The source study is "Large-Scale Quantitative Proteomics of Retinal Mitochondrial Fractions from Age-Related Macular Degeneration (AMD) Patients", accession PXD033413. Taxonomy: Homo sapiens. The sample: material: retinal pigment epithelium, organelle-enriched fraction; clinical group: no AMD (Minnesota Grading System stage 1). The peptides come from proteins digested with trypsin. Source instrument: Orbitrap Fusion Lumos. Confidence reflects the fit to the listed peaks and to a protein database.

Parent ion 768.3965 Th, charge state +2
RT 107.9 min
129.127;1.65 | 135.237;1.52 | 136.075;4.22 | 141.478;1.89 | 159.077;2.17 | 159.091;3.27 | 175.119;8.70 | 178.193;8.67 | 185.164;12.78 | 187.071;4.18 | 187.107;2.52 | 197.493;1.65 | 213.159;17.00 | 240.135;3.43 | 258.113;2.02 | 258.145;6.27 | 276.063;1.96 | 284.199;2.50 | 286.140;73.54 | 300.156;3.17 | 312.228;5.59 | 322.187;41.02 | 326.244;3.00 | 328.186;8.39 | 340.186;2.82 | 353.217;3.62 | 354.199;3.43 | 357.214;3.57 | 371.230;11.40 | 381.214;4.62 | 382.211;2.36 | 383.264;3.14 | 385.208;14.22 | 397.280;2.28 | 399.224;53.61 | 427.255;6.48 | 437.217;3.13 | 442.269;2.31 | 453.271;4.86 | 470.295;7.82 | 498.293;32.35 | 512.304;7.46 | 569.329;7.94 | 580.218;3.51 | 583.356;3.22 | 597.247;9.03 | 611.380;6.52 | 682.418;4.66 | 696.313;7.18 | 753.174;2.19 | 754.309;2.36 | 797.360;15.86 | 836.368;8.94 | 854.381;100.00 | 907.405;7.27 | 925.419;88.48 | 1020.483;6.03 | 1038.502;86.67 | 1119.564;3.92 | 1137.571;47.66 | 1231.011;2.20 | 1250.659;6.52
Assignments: 175.119 y1; 322.187 y2; 437.217 y3; 597.247 y4; 696.313 y5; 797.360 y6; 854.381 y7; 925.419 y8; 1038.502 y9; 1137.571 y10; 1250.659 y11; 187.071 b2; 286.140 b3; 399.224 b4; 498.293 b5; 611.380 b6; 682.418 b7; 580.218 y4-NH3; 836.368 y7-H2O; 907.405 y8-H2O; 1020.483 y9-H2O; 1119.564 y10-H2O; 381.214 b4-H2O; 159.077 a2; 258.145 a3; 371.230 a4; 470.295 a5; 185.164 internal-VI-CO; 213.159 internal-VI; 276.063 internal-C(cam)D; 284.199 internal-VLA; 312.228 internal-VIV; 326.244 internal-IVL; 328.186 internal-DVI; 397.280 internal-IVLA; 427.255 internal-DVIV
Putative peptide: ADVIVLAGTVC(cam)DFR (firm, 99%)
Mass error: -1.9 ppm; Matched intensity: 88%; Bond coverage: 12 of 13; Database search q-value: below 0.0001; Source protein: 2-hydroxyacyl-CoA lyase 2 (ILVBL, A1L0T0); Order taken from the database: A1-D2